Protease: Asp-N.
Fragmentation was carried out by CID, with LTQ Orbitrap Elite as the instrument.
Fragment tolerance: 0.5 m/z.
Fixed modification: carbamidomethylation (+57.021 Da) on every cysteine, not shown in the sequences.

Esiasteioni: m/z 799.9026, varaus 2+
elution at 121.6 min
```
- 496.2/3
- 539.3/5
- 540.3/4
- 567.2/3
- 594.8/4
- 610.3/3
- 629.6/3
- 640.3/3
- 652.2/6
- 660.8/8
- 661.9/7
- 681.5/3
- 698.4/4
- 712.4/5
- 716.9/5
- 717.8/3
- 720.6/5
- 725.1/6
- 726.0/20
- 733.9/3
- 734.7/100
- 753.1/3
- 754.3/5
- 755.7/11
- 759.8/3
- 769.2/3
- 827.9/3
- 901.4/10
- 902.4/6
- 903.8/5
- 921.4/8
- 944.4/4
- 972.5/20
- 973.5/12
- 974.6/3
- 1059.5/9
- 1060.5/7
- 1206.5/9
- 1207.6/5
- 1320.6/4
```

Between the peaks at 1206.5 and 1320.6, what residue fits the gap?
The gap is 114.1, which matches asparagine (N), residue mass 114.0.

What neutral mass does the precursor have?
1597.791 Da, found by subtracting 1.00728 from the m/z and multiplying the difference by 2.

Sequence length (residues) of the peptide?
Its length is 14 residues.

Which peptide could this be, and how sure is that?
DGRPITNFASFNFL
Probability correct: 0.99

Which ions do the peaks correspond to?
539.3 b5, 540.3 y4, 610.3 y5-NH3, 640.3 b6, 698.4 y6, 734.7 b13 2+, 754.3 b7, 901.4 b8, 902.4 b8 M+1, 944.4 a9, 972.5 b9, 973.5 b9 M+1, 1059.5 b10, 1206.5 b11, 1207.6 b11 M+1, 1320.6 b12

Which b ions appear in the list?
b5, b6, b7, b8, b9, b10, b11, b12 and b13.

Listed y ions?
y4 and y6.

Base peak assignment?
The identity of the m/z 734.7 peak is b13 2+: the first 13 residues (DGRPITNFASFNF), charge 2+.

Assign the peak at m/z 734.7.
The m/z 734.7 peak is b13 2+, meaning the first 13 residues (DGRPITNFASFNF), charge 2+.